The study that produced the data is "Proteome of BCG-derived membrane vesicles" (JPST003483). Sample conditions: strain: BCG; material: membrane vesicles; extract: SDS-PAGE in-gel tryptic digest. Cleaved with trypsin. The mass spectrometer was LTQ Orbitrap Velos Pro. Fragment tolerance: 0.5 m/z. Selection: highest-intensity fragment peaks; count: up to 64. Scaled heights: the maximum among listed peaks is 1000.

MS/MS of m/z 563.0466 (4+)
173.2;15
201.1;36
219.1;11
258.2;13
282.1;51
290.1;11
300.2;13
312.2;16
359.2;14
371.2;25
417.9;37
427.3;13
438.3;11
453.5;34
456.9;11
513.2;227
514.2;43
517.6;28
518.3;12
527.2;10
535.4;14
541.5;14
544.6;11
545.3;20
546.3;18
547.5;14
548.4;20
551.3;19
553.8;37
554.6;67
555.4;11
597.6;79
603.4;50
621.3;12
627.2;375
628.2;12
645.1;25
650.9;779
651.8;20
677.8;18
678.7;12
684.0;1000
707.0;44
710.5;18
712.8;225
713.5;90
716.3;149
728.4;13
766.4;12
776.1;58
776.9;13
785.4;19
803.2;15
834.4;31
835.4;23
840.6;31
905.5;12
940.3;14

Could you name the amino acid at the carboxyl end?
R, that is, arginine.

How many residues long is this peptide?
20 amino acid residues.

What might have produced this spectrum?
LSVAAQEPQHVTIFTLSDHR, probability 0.99

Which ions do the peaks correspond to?
684.0: y18³⁺
650.9: y17³⁺
627.2: y5
712.8: y19³⁺
776.1: y13²⁺
282.1: b3-H2O
603.4: y15³⁺
201.1: b2
840.6: y14²⁺
371.2: b4
628.2: y5 M+1

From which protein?
Conserved exported protein of uncharacterized function (A4S10_03905, A0A045KCR7), residues 219 to 238; it is shared, with other genes numbering 1.

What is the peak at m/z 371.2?
It is b4 at m/z 371.2: the first 4 residues (LSVA), charge 1+.

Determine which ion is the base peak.
The signal at m/z 684.0 is annotated y18³⁺: the last 18 residues (VAAQEPQHVTIFTLSDHR), charge 3+.